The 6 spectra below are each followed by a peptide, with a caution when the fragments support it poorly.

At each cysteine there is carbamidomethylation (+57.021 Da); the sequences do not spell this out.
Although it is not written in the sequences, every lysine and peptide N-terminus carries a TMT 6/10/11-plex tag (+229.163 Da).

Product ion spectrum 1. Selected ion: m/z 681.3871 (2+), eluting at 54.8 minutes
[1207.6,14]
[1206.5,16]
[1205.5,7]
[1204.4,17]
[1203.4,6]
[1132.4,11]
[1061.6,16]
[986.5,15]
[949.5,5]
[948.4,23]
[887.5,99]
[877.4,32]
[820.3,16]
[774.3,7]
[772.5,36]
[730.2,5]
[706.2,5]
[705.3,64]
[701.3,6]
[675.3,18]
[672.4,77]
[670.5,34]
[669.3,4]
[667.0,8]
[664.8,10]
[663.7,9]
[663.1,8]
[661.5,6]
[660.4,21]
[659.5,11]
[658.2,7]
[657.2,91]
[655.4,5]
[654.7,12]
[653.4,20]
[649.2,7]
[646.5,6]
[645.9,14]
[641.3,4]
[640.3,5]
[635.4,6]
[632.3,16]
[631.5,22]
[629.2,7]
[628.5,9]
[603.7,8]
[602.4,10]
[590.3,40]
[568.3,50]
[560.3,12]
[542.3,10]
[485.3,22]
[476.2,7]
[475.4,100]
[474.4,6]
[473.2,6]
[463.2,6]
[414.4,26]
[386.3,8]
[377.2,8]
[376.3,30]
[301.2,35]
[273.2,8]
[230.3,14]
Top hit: AIAGN[Deamidated]DDVK
How sure: 99%
Theoretical neutral mass: 1360.7604 Da
Error: -0.5 ppm
Cleavages seen: 8 of 8
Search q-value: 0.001
Organism: Mus musculus
Order not shown by the fragments: none
Peaks accounted for: 376.3 [y(1) +K] | 475.4 [y(2) +V] | 590.3 [y(3) +D] | 705.3 [y(4) +D] | 820.3 [y(5) +N[Deamidated]] | 877.4 [y(6) +G] | 948.4 [y(7) +A] | 1061.6 [y(8) +I] | 301.2 [b(1) +A] | 414.4 [b(2) +I] | 485.3 [b(3) +A] | 542.3 [b(4) +G] | 657.2 [b(5) +N[Deamidated]] | 772.5 [b(6) +D] | 887.5 [b(7) +D] | 986.5 [b(8) +V] | 640.3 [b(5)-NH3] | 273.2 [a(1)] | 386.3 [a(2)] | 672.4 [precursor-H2O^2] | 377.2 [y(1) 13C] | 476.2 [y(2) 13C] | 658.2 [b(5) 13C] | 706.2 [y(4) 13C] | 949.5 [y(7) 13C]

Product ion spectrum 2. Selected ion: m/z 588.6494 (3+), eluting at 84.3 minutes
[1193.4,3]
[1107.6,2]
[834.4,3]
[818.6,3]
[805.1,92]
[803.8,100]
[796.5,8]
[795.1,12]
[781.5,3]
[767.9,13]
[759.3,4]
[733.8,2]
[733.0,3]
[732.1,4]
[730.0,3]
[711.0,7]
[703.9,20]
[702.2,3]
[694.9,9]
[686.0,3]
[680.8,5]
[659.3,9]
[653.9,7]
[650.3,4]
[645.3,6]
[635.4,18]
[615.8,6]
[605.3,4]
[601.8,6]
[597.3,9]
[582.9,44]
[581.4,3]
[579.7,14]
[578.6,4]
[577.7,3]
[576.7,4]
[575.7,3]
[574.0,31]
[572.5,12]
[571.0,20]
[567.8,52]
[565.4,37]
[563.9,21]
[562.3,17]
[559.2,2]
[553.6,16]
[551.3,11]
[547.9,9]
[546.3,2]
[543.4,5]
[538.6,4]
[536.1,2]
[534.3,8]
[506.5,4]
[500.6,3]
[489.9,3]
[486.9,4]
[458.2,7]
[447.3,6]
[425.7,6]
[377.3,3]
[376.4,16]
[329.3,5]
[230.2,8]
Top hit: NNIPYFETSAK with a sodium ion in place of a proton (+21.982 Da); the site is not settled
How sure: 90%
Organism: Mus musculus
Peaks accounted for: 376.4 [y(1) +K] | 447.3 [y(2) +A] | 534.3 [y(3) +S] | 635.4 [y(4) +T] | 597.3 [y(8)^2] | 653.9 [y(9)^2 +I] | 711.0 [y(10)^2 +N] | 458.2 [b(2) +NN] | 489.9 [b(6)^2] | 565.4 [b(7)^2 +E[Cation:Na]] | 615.8 [b(8)^2 +T] | 659.3 [b(9)^2 +S] | 694.9 [b(10)^2 +A] | 543.4 [a(3)] | 582.9 [precursor-H2O^3] | 377.3 [y(1) 13C]

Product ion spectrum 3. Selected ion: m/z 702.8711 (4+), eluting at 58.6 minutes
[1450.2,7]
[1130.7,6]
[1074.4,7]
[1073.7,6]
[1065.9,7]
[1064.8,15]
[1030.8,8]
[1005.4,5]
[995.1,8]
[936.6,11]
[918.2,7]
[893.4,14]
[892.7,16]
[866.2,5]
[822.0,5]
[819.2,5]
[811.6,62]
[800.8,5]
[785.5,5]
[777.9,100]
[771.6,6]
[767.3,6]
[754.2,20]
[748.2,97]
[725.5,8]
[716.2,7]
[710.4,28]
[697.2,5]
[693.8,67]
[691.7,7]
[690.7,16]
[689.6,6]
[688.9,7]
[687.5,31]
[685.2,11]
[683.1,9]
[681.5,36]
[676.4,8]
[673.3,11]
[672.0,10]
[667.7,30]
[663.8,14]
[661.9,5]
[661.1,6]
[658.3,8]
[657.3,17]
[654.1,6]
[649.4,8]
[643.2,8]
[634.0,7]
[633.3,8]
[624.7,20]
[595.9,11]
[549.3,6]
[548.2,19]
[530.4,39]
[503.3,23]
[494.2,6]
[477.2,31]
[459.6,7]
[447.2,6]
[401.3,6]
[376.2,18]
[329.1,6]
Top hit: LGCTTGVSPSFQQHCVASLATK as its M+1 isotope
How sure: 99%
Theoretical neutral mass: 2806.4512 Da
Cleavages seen: 6 of 21
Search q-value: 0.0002
Organism: Mus musculus
Order not shown by the fragments: L1-G6, V7-S8, P9-A17, S18-L19
Peaks accounted for: 376.2 [y(1) +K] | 477.2 [y(2) +T] | 548.2 [y(3) +A] | 748.2 [y(5) +SL] | 663.8 [y(16)^3] | 1005.4 [b(8)] | 503.3 [b(8)^2] | 1130.7 [b(19)^2] | 800.8 [y(12)-H2O^2] | 633.3 [a(4)] | 893.4 [y(14)-NH3^2 or y(14)-H2O^2] | 936.6 [b(15)-H2O^2 or y(15)-H2O^2] | 995.1 [y(16)^2 or b(16)^2] | 1064.8 [b(18)-H2O^2 or y(18)-H2O^2] | 549.3 [y(3) 13C]

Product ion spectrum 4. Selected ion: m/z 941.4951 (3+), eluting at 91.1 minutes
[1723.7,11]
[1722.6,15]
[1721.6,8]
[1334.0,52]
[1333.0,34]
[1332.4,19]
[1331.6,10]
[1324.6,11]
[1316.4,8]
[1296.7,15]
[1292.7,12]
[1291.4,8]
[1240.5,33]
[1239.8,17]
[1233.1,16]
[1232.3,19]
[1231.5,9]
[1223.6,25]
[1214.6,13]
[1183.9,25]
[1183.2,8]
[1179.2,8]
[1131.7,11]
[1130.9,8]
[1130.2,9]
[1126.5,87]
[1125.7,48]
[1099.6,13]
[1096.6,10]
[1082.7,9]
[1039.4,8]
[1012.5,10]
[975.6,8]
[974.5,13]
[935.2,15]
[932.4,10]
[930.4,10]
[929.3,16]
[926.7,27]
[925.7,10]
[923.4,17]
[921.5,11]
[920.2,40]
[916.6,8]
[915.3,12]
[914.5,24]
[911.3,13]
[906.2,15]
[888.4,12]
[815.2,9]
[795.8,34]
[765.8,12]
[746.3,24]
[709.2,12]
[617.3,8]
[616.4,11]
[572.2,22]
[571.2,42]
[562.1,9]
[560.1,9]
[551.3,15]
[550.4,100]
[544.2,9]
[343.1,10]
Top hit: ILDSSCCLLITTDAFYRGEK as its M+2 isotope
How sure: 75%
Peaks accounted for: 1099.6 [y(7)] | 550.4 [y(7)^2] | 1214.6 [y(8) +D] | 709.2 [y(10)^2 +TT] | 765.8 [y(11)^2 +I] | 1125.7 [y(17)^2] | 1183.2 [y(18)^2 +D] | 1239.8 [y(19)^2 +L] | 343.1 [b(1) +I] | 571.2 [b(3) +LD] | 1130.2 [b(17)^2] | 544.2 [y(3)-H2O] | 935.2 [precursor-H2O^3]

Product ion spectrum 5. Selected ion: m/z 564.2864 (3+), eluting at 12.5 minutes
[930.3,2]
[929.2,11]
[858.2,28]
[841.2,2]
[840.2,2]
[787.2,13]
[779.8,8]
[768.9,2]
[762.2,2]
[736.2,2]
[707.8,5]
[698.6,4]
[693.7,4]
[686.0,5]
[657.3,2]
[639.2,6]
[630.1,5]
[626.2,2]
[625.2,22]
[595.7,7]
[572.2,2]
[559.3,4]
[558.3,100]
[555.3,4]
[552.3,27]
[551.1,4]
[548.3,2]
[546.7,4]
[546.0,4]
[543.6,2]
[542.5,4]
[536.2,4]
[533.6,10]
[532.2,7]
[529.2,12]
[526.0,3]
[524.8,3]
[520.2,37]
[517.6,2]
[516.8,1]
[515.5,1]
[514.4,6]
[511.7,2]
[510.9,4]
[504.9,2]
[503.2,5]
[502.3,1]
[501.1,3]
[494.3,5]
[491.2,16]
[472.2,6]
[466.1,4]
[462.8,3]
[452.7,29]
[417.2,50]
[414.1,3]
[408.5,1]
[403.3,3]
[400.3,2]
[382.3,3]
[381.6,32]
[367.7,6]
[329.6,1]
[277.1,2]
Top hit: IGPQHAATNASHGSN
How sure: 99%
Theoretical neutral mass: 1689.8386 Da
Error: -0.7 ppm
Cleavages seen: 11 of 14
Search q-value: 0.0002
Organism: Mus musculus
Order not shown by the fragments: I1-G2, P3-Q4, N9-A10
Peaks accounted for: 414.1 [y(4)] | 501.1 [y(5) +S] | 787.2 [y(8) +TNA] | 858.2 [y(9) +A] | 929.2 [y(10) +A] | 533.6 [y(11)^2 +H] | 400.3 [b(2) +IG] | 625.2 [b(4) +PQ] | 381.6 [b(5)^2 +H] | 417.2 [b(6)^2 +A] | 452.7 [b(7)^2 +A] | 503.2 [b(8)^2 +T] | 595.7 [b(10)^2 +NA] | 639.2 [b(11)^2 +S] | 707.8 [b(12)^2 +H] | 491.2 [b(13)^3 +G] | 779.8 [b(14)^2 +S] | 520.2 [b(14)^3] | 840.2 [y(9)-H2O] | 841.2 [y(9)-NH3] | 558.3 [precursor-H2O^3] | 502.3 [y(5) 13C] | 626.2 [b(4) 13C] | 930.3 [y(10) 13C]

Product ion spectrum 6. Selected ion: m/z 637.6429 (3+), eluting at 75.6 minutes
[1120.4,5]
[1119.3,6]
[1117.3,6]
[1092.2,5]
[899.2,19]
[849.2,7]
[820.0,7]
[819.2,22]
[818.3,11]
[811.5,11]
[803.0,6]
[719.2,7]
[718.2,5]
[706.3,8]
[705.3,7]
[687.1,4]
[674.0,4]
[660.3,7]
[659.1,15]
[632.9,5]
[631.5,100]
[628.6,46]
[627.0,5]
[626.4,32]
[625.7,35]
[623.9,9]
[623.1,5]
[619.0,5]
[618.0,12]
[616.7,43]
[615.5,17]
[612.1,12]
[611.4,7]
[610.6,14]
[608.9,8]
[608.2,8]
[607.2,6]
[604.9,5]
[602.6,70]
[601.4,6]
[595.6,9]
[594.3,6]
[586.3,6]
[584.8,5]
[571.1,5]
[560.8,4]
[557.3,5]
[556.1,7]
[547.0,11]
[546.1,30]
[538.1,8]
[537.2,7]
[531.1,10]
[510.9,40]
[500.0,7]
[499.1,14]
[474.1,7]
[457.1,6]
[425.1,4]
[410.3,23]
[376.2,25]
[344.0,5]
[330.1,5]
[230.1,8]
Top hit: VIEDYNGACCPLNR as its M+1 isotope
How sure: 80%
Peaks accounted for: 499.1 [y(4)] | 659.1 [y(5) +C] | 330.1 [y(5)^2] | 819.2 [y(6) +C] | 410.3 [y(6)^2] | 474.1 [y(8)^2 +GA] | 531.1 [y(9)^2 +N] | 571.1 [b(3) +VIE] | 849.2 [b(5) +DY] | 510.9 [b(7)^2 +NG] | 546.1 [b(8)^2 +A] | 626.4 [b(9)^2 +C] | 706.3 [b(10)^2 +C] | 811.5 [b(12)^2 +PL] | 631.5 [precursor-H2O^3] | 660.3 [y(5) 13C]

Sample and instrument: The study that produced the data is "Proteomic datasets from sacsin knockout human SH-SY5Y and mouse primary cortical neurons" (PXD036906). This sample is of Mus musculus origin. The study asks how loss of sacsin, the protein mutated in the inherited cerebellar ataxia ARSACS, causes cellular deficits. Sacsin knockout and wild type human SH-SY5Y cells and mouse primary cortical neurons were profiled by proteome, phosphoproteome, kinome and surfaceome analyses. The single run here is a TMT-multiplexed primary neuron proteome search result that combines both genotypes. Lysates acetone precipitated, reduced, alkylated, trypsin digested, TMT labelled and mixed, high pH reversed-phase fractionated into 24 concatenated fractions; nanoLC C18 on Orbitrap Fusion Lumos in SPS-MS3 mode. Digestion enzyme: trypsin. MS2 fragmentation method: CID. Fragment masses are of low resolution, good to about 0.5 m/z.